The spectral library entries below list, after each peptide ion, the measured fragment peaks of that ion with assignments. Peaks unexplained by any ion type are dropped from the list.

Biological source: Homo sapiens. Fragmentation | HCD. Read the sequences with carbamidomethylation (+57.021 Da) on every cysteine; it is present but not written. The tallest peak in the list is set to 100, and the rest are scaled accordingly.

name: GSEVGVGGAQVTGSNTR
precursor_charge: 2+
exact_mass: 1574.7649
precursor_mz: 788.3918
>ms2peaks
(145.0608) 5 [b2]
(256.0926) 11 [b3-H2O]
(274.1029) 20 [b3]
(412.1815) 10 [b5-H2O]
(430.1923) 19 [b5]
(534.2625) 10 [y5]
(635.3119) 31 [y6]
(734.3840) 20 [y7]
(862.4359) 20 [y8]
(933.4644) 10 [y9]
(990.4904) 32 [y10]
(1047.5181) 100 [y11]
(1146.5831) 10 [y12]
(1203.6082) 59 [y13]
Confidence in the match: 0.99

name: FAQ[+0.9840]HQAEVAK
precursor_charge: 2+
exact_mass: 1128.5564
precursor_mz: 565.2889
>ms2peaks
(110.0719) 59 [imm(H)]
(120.0817) 100 [imm(F)]
(129.1033) 91 [y1-H2O]
(130.0870) 49 [y1-NH3]
(147.1138) 88 [y1]
(191.1193) 63 [a2]
(200.1405) 9 [y2-H2O]
(218.1518) 43 [y2]
(219.1140) 42 [b2]
(239.1143) 15 [internal Q[+0.9840]H-CO]
(266.1266) 11 [internal HQ]
(267.1113) 19 [internal Q[+0.9840]H]
(317.2216) 36 [y3]
(466.2085) 15 [internal AQ[+0.9840]HQ]
(517.3044) 52 [y5]
(613.2815) 11 [b5]
(627.3556) 13 [y6-H2O]
(628.3381) 13 [y6-NH3]
(645.3619) 42 [y6]
(782.4218) 54 [y7]
(813.3578) 40 [b7]
(912.4263) 20 [b8]
Confidence in the match: 0.99

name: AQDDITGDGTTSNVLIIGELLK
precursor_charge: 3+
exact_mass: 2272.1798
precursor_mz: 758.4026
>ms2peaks
(101.0718) 23 [imm(Q)]
(129.1025) 42 [y1-H2O]
(130.0865) 19 [y1-NH3]
(147.1131) 43 [y1]
(183.0774) 29 [b2-NH3]
(200.1036) 58 [b2]
(260.1990) 26 [y2]
(300.1553) 59 [internal IGE]
(344.1459) 15 [internal DDI]
(373.2822) 20 [y3]
(413.2398) 43 [internal IIGE]
(430.1583) 31 [b4]
(515.2468) 19 [a5]
(543.2414) 17 [b5]
(559.3465) 83 [y5]
(644.2846) 13 [b6]
(672.4295) 89 [y6]
(785.5151) 90 [y7]
(898.5981) 100 [y8]
(997.6697) 15 [y9]
Confidence in the match: 0.99